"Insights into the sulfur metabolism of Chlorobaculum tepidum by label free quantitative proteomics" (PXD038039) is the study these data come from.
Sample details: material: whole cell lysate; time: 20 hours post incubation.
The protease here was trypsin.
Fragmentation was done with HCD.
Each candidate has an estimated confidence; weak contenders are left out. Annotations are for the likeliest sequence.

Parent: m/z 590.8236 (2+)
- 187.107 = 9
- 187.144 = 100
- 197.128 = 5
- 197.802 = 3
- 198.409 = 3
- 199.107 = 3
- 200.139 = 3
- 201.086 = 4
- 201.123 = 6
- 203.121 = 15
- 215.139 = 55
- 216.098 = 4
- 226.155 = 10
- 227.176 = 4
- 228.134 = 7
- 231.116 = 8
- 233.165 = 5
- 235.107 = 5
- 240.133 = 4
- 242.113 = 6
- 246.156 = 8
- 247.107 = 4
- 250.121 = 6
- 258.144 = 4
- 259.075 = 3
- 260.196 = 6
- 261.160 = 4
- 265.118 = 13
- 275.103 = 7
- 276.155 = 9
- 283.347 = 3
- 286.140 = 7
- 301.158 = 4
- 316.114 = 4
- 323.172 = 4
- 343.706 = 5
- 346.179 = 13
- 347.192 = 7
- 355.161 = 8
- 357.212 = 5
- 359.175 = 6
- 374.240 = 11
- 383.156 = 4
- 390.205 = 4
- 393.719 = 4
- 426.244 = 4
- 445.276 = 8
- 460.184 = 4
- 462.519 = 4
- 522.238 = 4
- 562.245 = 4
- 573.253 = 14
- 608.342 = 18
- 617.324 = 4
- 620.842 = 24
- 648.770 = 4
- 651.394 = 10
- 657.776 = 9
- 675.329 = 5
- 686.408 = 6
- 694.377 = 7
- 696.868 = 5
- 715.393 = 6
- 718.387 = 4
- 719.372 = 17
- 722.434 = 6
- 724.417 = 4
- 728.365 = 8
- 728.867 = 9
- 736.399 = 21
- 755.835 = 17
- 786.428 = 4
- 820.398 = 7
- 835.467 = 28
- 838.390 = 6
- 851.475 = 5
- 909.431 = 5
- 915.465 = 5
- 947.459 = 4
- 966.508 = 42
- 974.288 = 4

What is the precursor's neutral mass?
The neutral mass is 1179.633 Da, from (m/z − 1.00728) × 2.

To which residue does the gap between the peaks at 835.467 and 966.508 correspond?
The gap equals 131.041 and corresponds to methionine (M), which has a residue mass of 131.040.

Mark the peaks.
187.144 a2; 215.139 b2; 966.508 y8; 835.467 y7; 736.399 y6; 608.342 y5; 719.372 y6-NH3; 203.121 int MV-CO; 346.179 b3; 374.240 y3; 445.276 y4; 231.116 int MV; 228.134 int VQ; 359.175 int MVQ; 260.196 y2; 235.107 int YA; 197.128 b2-H2O; 357.212 y3-NH3; 522.238 int MVQY; 200.139 int VQ-CO

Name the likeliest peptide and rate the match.
1. TLMVQYANLK (99%)

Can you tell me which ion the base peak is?
m/z 187.144 is identified as a2, representing the first 2 residues (TL), charge 1+, minus CO.

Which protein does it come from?
DNA 3'-5' helicase (uvrD, Q8KFI3), residues 748 to 757.

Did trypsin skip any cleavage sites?
Zero.